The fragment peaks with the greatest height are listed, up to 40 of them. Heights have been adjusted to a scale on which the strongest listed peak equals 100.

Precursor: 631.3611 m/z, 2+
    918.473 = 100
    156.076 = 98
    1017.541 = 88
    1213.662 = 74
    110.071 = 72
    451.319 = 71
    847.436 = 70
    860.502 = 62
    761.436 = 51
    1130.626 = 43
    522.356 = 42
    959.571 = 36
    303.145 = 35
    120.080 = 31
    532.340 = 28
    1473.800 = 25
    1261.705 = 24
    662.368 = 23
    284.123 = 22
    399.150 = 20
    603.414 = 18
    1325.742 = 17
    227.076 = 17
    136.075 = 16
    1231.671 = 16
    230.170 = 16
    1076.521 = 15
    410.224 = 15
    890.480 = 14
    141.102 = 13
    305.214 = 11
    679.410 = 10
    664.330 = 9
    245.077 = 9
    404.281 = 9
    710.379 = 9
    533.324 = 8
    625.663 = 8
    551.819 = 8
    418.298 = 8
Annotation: 110.071 (Imm-H); 120.080 (Imm-F); 156.076 (y1); 303.145 (y2); 305.214 (tag ion); 418.298 (b1); 533.324 (b2); 662.368 (b3); 761.436 (b4); 860.502 (b5); 959.571 (b6); 1261.705 (p)
Potential peptides:
1. (+304.21)-IDEVVVFH	secure
Chemical formula: C53[13C]7H93N11[15N]2O16 | Monoisotopic mass: 1260.7039 Da | Error: +3.0 ppm | Explained intensity: 36% | Bonds covered: 7 of 7 | Order not fixed by the main ion series: none

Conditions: Experimental condition: organism: Rattus norvegicus; material: primary neurons. Protease for the digest: trypsin. Tandem mass spectra were obtained on Orbitrap Exploris 480. Where isotope peaks gave a fragment's charge, it was converted to its singly charged m/z.